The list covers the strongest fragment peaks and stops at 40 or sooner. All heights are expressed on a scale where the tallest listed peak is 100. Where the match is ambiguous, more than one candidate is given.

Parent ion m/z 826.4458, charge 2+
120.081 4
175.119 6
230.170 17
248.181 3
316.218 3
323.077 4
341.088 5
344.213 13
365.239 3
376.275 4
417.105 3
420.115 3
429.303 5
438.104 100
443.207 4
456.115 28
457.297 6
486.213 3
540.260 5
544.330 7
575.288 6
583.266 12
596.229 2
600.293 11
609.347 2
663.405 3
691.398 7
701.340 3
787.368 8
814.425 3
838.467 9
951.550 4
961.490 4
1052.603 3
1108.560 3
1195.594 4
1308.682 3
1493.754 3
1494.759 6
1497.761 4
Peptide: (+229.16)-NLSFFLTPPC(+57.02)AR - 99%
Modifications: a TMT 6/10/11-plex tag on the N-terminus and carbamidomethylation on C10
Molecular formula: C73[13C]4H119N18[15N]O19S
Theoretical neutral mass: 1650.8755 Da
Error: +0.9 ppm
Share of listed intensity explained: 40%
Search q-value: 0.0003
Species: Homo sapiens
Neutral mass: 1650.877 Da
Residues the ladder does not order: P8-A11
What each peak is: 175.119 (y1) | 600.293 (y5) | 701.340 (y6) | 814.425 (y7) | 961.490 (y8) | 1108.560 (y9) | 1195.594 (y10) | 1308.682 (y11) | 344.213 (b1) | 457.297 (b2) | 544.330 (b3) | 691.398 (b4) | 838.467 (b5) | 951.550 (b6) | 1052.603 (b7) | 486.213 (y4-NH3) | 583.266 (y5-NH3) | 316.218 (a1) | 429.303 (a2) | 663.405 (a4) | 120.081 (F immonium) | 230.170 (tag ion)

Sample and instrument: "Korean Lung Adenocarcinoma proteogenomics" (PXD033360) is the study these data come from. Sampled organism(s): Homo sapiens. Sample details: material: lung tissue; clinical group: never-smoker lung adenocarcinoma without EGFR or ALK alteration; extract: tryptic peptides, high-pH reversed-phase fraction, global proteome; fraction: 5. Cleavage enzyme: trypsin. The measurements used Q Exactive as the mass spectrometer and HCD for fragmentation.